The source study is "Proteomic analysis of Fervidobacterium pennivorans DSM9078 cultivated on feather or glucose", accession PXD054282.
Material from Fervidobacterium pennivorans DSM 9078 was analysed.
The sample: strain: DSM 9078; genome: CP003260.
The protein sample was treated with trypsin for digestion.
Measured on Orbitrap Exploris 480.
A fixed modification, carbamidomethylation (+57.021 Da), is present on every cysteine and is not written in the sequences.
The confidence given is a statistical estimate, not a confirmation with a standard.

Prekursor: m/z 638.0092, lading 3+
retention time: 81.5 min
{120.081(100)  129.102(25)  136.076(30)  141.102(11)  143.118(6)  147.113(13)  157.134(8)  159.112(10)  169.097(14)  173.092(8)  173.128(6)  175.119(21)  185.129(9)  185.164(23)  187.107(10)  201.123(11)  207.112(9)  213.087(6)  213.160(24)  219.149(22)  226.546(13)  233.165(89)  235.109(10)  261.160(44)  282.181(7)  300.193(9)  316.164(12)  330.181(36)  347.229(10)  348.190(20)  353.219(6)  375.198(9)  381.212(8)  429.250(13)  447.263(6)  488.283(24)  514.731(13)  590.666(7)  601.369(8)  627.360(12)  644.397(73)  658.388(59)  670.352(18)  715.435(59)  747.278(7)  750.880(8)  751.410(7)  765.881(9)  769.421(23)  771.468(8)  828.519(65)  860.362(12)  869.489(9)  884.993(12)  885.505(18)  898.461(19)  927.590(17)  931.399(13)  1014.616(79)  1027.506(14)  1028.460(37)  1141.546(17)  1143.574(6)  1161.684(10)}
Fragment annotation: 175.12 (y(1)) | 375.20 (y(3)) | 488.28 (y(4)) | 601.37 (y(5)) | 658.39 (y(6)) | 771.47 (y(7)) | 670.35 (b(6)) | 769.42 (b(7)) | 898.46 (b(8)) | 1027.51 (b(9)) | 1141.55 (b(10)) | 751.41 (b(7)-H2O) | 187.11 (a(2))
Suggested sequence: DVRVEAVEENLGILAER [confident]
Mods: none | Chemical formula: C81H138N24O29 | Calculated mass: 1911.0062 Da | Mass error: -0.2 ppm | Intensity explained: 18% | Bond coverage: 10 of 16 | Source protein: S-layer protein (Ferpe_1923, H9UEM9) | Residues: 342-358 | Precursor neutral mass: 1911.006 Da | Specificity: one end was not made by the enzyme